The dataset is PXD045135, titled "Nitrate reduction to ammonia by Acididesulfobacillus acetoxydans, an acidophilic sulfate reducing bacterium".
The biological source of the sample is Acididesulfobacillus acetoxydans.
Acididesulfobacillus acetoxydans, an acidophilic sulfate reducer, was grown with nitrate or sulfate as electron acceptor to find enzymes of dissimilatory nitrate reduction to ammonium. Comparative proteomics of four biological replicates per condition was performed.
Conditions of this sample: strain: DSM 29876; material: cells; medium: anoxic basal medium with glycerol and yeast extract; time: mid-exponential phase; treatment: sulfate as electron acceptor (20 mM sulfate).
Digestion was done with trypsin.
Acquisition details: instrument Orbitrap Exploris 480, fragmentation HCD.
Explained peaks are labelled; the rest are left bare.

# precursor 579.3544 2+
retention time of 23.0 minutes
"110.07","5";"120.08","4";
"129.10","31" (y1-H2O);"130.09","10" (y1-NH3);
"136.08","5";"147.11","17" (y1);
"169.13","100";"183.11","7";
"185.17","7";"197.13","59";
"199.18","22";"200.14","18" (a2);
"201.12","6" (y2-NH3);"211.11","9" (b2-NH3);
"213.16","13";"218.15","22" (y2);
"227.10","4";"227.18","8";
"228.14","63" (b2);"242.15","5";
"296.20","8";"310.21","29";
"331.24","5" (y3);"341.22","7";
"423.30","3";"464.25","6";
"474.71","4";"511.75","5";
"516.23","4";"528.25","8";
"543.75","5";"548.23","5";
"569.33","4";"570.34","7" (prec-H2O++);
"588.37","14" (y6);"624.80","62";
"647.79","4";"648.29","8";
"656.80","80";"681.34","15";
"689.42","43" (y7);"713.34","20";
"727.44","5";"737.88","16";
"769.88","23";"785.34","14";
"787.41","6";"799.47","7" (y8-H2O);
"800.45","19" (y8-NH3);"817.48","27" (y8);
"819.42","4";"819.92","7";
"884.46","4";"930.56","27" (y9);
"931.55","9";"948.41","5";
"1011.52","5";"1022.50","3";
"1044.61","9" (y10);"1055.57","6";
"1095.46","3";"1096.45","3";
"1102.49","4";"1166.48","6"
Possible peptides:
1. LNIQTGSLIAK: secure, 99%
Molecular formula: C51H92N14O16
Calculated mass: 1156.6816 Da
Share of listed intensity explained: 34%
Bonds covered: 8 of 10
From protein: Chaperone protein ClpB (clpB, A0A8S0WGE1)
Location: 55-65
Species: Acididesulfobacillus acetoxydans
Observed mass: 1156.694 Da
Stretches of unproven order: G6-L8